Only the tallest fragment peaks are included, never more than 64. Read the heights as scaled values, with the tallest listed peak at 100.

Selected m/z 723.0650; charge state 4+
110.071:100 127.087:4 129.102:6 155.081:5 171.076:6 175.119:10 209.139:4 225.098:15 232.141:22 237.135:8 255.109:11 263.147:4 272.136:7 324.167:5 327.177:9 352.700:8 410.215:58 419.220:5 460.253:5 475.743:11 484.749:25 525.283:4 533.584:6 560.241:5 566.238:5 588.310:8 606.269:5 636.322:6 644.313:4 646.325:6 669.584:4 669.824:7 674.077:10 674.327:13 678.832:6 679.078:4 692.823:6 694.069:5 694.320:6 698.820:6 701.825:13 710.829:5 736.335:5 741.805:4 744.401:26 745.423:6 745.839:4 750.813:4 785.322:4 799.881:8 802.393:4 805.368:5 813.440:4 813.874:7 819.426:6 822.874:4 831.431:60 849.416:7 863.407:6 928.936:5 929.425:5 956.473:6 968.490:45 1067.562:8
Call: DRPRQPS[Phospho]PS[Phospho]QSSDSHVHSGVQVEGR, probability 0.65; else DRPRQPS[Phospho]PSQS[Phospho]SDSHVHSGVQVEGR, probability 0.15; else DRPRQPS[Phospho]PSQSS[Phospho]DSHVHSGVQVEGR, probability 0.10
Protein match: Truncated profilaggrin/filaggrin flaky tail mutant form (Flg, C1KG51) | Measured neutral mass: 2888.231 Da
Interpreted peaks for the leading candidate:
110.071,Imm-H
831.431,y8
410.215,b7-H3PO4++
968.490,y9
744.401,y7
484.749,y9++
232.141,y2
225.098,int SH
255.109,b2-NH3
475.743,y9-H2O++
175.119,y1
327.177,b5++
588.310,y5
237.135,int HV
1067.562,y10
272.136,b2
646.325,y12++
819.426,b7-H3PO4
636.322,b5-NH3
324.167,int SHV
460.253,y4
606.269,b10-H3PO4++
750.813,b13-H3PO4++
263.147,b4++
525.283,b4
209.139,int HV-CO

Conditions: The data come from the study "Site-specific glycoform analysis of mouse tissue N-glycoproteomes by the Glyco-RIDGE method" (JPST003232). The sample is from Mus musculus. Sample conditions: material: stomach. Enzyme: trypsin. The peptides were measured on LTQ Orbitrap Velos.